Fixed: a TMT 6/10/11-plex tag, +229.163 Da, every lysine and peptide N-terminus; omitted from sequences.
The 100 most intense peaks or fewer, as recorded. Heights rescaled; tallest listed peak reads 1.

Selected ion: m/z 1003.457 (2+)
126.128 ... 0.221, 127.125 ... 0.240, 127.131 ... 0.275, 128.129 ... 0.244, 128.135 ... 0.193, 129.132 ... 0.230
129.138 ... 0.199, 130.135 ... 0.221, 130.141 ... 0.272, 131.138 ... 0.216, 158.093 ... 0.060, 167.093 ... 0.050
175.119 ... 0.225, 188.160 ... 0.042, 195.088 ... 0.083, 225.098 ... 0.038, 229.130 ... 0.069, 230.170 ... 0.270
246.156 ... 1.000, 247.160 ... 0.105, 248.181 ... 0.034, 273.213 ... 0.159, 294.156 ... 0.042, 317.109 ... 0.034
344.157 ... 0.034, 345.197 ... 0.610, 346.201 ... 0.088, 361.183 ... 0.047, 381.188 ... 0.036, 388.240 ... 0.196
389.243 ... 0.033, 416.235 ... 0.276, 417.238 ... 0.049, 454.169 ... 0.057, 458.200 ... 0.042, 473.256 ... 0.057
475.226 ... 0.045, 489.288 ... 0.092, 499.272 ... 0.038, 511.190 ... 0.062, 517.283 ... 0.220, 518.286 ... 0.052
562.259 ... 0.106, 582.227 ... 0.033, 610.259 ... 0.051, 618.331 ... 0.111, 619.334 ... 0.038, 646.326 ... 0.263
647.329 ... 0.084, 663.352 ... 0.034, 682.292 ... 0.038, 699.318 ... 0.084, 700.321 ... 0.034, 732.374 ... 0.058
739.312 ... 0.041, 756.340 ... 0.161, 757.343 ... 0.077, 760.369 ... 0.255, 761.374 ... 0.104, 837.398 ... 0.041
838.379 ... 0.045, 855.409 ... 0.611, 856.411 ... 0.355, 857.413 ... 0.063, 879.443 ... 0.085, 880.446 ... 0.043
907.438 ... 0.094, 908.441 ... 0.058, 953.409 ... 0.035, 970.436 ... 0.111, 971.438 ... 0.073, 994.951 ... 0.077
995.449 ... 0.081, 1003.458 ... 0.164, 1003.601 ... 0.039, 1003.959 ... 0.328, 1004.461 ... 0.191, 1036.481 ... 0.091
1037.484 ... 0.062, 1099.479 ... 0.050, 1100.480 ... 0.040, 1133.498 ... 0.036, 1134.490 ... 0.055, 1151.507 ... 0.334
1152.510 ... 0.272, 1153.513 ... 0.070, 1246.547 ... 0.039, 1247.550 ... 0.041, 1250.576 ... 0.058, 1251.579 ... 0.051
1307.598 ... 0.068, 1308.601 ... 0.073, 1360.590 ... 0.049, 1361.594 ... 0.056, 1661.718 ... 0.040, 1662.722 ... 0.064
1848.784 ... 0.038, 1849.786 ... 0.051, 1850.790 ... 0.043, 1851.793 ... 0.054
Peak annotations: 246.156 (y2); 855.409 (y8); 345.197 (b1); 856.411 (y8 13C); 1151.507 (b8); 1003.959 (p²⁺ 13C); 416.235 (b2); 127.131 (reporter ion); 1152.510 (b8 13C); 130.141 (reporter ion); 230.170 (whole tag); 646.326 (b4); 760.369 (b5); 128.129 (reporter ion); 127.125 (reporter ion); 129.132 (reporter ion); 175.119 (y1); 130.135 (reporter ion); 126.128 (reporter ion); 517.283 (b3); 131.138 (reporter ion); 129.138 (reporter ion); 388.240 (a2); 128.135 (reporter ion); 1004.461 (p²⁺ 13C2); 1003.458 (p²⁺); 756.340 (y7); 970.436 (y9); 618.331 (a4); 562.259 (y5); 247.160 (y2 13C); 761.374 (b5 13C); 907.438 (b6); 489.288 (a3); 1036.481 (b7); 346.201 (b1 13C); 879.443 (a6); 647.329 (b4 13C); 699.318 (y6); 195.088 (int(GH)); 995.449 (p-NH3²⁺ 13C); 994.951 (p-NH3²⁺); 757.343 (y7 13C); 971.438 (y9 13C); 1308.601 (b10 13C); 1153.513 (b8 13C2); 229.130 (y2-NH3); 1307.598 (b10); 1662.722 (y15 13C); 857.413 (y8 13C2); 1037.484 (b7 13C); 158.093 (y1-NH3); 1250.576 (b9); 732.374 (a5); 908.441 (b6 13C); 454.169 (int(HSND)); 1361.594 (y12 13C); 1134.490 (b8-NH3); 518.286 (b3 13C); 1251.579 (b9 13C); 1099.479 (y10); 167.093 (int(GH-CO)); 417.238 (b2 13C); 1360.590 (y12); 361.183 (y3); 475.226 (y4); 838.379 (y8-NH3); 880.446 (a6 13C); 458.200 (y4-NH3); 294.156 (int(VGH)); 837.398 (y8-H2O); 1247.550 (y11 13C); 739.312 (y7-NH3); 1100.480 (y10 13C); 1661.718 (y15); 1246.547 (y11); 619.334 (a4 13C); 225.098 (int(HS)); 499.272 (b3-H2O); 682.292 (y6-NH3); 381.188 (int(VGHS)); 1133.498 (b8-H2O); 953.409 (y9-NH3); 700.321 (y6 13C); 344.157 (y3-NH3); 317.109 (int(SND)); 389.243 (a2 13C)
Peptide matches:
1) DATENFEDVGHSNDAR [secure]
Modifications: only the fixed ones; Chemical formula: C79[13C]4H125N24[15N]O33; Monoisotopic mass: 2004.8976 Da; Share of listed intensity explained: 94%; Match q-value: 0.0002; Measured neutral mass: 2004.899 Da; Order not fixed by the main ion series: none

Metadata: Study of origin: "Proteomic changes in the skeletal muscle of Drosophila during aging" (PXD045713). The material is from Drosophila melanogaster. The sample: run type: fraction series; strain: w1118; material: thorax (skeletal muscle), male; mixed conditions: age 1 week and 8 weeks; fraction: 15. The proteins underwent trypsin digestion. Fragmentation: HCD; instrument: Orbitrap Fusion.